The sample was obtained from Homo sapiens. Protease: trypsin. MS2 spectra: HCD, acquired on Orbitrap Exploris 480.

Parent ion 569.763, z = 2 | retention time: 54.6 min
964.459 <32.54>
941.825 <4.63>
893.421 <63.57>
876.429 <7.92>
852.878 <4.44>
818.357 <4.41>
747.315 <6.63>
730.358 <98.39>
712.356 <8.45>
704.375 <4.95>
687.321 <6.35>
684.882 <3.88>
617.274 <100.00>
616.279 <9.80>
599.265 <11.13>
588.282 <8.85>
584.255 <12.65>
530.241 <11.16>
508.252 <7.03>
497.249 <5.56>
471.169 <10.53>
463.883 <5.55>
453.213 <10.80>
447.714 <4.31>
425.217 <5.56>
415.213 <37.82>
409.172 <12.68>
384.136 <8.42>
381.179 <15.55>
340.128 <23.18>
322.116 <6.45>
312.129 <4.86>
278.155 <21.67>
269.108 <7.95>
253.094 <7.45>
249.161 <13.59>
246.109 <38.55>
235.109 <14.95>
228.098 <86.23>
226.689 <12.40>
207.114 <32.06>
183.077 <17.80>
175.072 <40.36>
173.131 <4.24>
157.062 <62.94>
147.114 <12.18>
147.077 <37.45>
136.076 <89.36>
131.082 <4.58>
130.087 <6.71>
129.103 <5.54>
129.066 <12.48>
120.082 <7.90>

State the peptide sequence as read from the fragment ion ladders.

With a charge of 2+, the precursor at m/z 569.763 amounts to 1137.511 Da as a neutral molecule.

y ions, from the C-terminus, starting at water plus a proton (19.018):
y1 147.114: +128.096 = K
y2 278.155: +131.041 = M
y3 415.213: +137.058 = H
y4 530.241: +115.028 = D
y5 617.274: +87.033 = S
y6 730.358: +113.084 = L/I
y7 893.421: +163.063 = Y
y8 964.459: +71.038 = A
Mass difference, last y ion to MH+: 174.06 = a gap consistent with S + S

b ladder (N-terminus first), start = proton (1.007):
b2 175.072: +174.065 = a gap consistent with S + S
b3 246.109: +71.037 = A
b4 409.172: +163.063 = Y

So far the sequence reads {174.065}AYLSDHMK, with masses in place of the unread parts. Leu and Ile weigh the same, so both are written L.

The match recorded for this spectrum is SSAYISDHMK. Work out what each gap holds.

SS accounts for the 174.065 gap (calc. 174.064).
Peptide mass: 1137.512 Da (calculated).

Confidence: 99%
What each peak is: {"y1-18": 129.103, "y1-17": 130.087, "immonium Y": 136.076, "a2": 147.077, "y1": 147.114, "b2-18": 157.062, "b2": 175.072, "int(AY-28)": 207.114, "b3-18": 228.098, "int(AY)": 235.109, "b3": 246.109, "int(DH)": 253.094, "int(HM)": 269.108, "y2": 278.155, "int(SDH-18)": 322.116, "int(SDH)": 340.128, "a4": 381.179, "int(DHM)": 384.136, "b4": 409.172, "y3": 415.213, "int(ISDH)": 453.213, "int(SDHM)": 471.169, "y4": 530.241, "y5-18": 599.265, "y5": 617.274, "y6": 730.358, "y7": 893.421, "y8": 964.459}